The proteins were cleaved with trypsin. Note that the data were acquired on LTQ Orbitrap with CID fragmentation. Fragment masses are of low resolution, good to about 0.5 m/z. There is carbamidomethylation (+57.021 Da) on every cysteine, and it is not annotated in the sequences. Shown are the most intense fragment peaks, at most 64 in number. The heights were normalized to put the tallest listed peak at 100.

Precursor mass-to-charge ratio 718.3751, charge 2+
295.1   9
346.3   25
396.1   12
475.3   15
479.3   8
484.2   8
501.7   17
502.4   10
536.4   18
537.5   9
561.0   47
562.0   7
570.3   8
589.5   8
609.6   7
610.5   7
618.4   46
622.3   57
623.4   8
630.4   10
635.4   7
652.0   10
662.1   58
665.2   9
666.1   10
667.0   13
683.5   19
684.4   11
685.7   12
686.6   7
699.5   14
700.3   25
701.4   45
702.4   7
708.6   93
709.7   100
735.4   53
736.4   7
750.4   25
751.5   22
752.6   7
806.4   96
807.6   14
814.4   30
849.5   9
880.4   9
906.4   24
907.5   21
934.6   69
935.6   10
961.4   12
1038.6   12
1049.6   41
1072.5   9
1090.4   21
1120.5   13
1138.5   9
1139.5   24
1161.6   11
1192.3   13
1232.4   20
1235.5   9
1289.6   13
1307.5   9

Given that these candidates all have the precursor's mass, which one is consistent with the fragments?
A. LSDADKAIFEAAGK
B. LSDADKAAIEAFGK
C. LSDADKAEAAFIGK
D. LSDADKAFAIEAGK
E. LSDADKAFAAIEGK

A, which is LSDADKAIFEAAGK. b and y ion matches: 21 for A, 14 for B, 14 for C, 15 for D and 14 for E.

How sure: 0.99
Assignments:
- 709.7: parent-H2O++
- 806.4: y8+
- 934.6: y9+
- 662.1: y13++
- 622.3: y6+
- 735.4: y7+
- 561.0: y11++
- 618.4: y12++
- 701.4: b7+
- 1049.6: y10+
- 814.4: b8+
- 346.3: y4+
- 1090.4: b10+
- 475.3: y5+
- 807.6: y8+ isotope
- 1120.5: y11+
- 1289.6: b13+
- 961.4: b9+
- 1161.6: b11+
- 502.4: b5+
- 630.4: b6+
- 935.6: y9+ isotope
- 1235.5: y12+
- 1072.5: b10-H2O+
- 623.4: y6+ isotope
- 484.2: b5-H2O+
- 702.4: b7+ isotope
- 609.6: y12-H2O++
- 736.4: y7+ isotope